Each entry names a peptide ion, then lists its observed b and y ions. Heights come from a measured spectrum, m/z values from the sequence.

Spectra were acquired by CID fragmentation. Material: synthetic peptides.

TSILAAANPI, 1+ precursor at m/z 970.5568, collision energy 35
415.255 2 b4
485.272 4 y5
556.309 6 y6
557.329 8 b6
628.366 18 b7
669.393 2 y7
742.409 100 b8
782.477 4 y8
839.462 31 b9

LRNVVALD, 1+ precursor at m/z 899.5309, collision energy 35
270.192 2 b2
384.235 5 b3
483.304 3 b4
582.372 8 b5
653.409 23 b6
766.493 100 b7
786.447 4 y7

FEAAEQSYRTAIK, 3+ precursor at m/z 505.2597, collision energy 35
277.118 20 b2
348.155 3 b3
419.193 1 b4
483.772 3 y8++
548.235 6 b5
583.812 18 y10++
619.330 100 y11++
684.333 18 b12++

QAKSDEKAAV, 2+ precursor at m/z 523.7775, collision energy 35
424.230 50 y8++
465.238 100 b9++
517.298 50 y5
719.357 50 y7

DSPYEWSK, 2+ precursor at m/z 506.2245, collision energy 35
203.066 6 b2
234.145 2 y2
405.195 100 y6++
420.224 6 y3
448.711 1 y7++
549.267 4 y4
712.330 4 y5
809.383 18 y6

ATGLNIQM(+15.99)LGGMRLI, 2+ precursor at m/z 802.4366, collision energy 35
343.198 3 b4
401.287 26 y3
457.241 4 b5
532.328 10 y4
570.325 13 b6
574.320 2 y10++
589.349 25 y5
631.341 9 y11++
646.370 55 y6
680.347 75 b13++
687.883 5 y12++
698.383 8 b7
716.394 26 y13++
736.889 100 b14++
759.455 28 y7
766.918 9 y14++
845.419 5 b8
906.490 29 y8
958.503 16 b9
1015.524 10 b10
1034.549 57 y9
1072.546 5 b11
1147.633 17 y10
1203.586 13 b12
1261.676 24 y11
1359.687 2 b13
1431.781 2 y13

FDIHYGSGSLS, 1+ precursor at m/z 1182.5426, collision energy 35
513.246 9 b4
670.304 15 y7
676.309 32 b5
733.330 9 b6
807.363 19 y8
820.362 12 b7
877.384 12 b8
920.447 100 y9
964.416 27 b9
1077.500 57 b10

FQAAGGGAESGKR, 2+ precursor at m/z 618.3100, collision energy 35
175.119 4 y1
276.134 55 b2
303.214 2 y2
347.171 33 b3
360.235 5 y3
381.199 1 y8++
409.709 11 y9++
418.208 12 b4
445.228 5 y10++
447.267 21 y4
475.230 4 b5
480.746 40 y11++
531.254 2 b12++
532.251 7 b6
544.776 17 y12++
576.310 15 y5
589.273 4 b7
647.347 7 y6
704.369 18 y7
761.390 26 y8
789.353 7 b9
818.411 74 y9
876.385 4 b10
889.449 58 y10
933.406 1 b11
960.486 100 y11
1061.501 13 b12
1088.544 1 y12

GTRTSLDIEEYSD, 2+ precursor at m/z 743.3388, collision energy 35
221.077 8 y2
315.178 4 b3
366.188 4 b7++
384.140 25 y3
487.251 6 b9++
503.257 4 b5
513.183 15 y4
551.772 23 b10++
616.341 25 b6
633.304 62 b11++
642.225 40 y5
664.304 4 y11++
676.820 100 b12++
714.828 6 y12++
731.368 21 b7
755.309 6 y6
844.452 67 b8
870.336 10 y7
973.495 38 b9
983.420 4 y8
1102.537 62 b10
1171.500 4 y10
1265.601 42 b11